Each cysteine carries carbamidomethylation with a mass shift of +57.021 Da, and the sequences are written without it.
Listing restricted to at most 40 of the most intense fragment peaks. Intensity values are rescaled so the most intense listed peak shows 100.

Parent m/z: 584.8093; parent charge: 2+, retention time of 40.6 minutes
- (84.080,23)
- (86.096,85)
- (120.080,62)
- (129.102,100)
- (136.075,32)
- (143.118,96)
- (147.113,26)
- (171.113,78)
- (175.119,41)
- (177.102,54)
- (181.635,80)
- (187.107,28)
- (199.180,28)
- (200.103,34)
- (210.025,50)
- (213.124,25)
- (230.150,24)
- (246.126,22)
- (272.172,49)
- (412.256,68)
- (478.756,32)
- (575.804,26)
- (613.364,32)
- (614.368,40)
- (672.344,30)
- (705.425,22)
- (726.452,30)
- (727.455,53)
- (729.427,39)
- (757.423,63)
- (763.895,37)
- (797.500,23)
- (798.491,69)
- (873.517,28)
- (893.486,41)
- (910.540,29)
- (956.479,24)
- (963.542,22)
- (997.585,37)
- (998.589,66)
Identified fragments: -
Suggested sequence: no confident match

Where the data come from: Organism: Mus musculus. Sample details: material: keratinocytes; genotype: Cre-inducible TurboID-MAP3K1 transgenic. Peptides were generated by digestion with trypsin. Instrument used: Orbitrap Eclipse. Fragmentation used: HCD.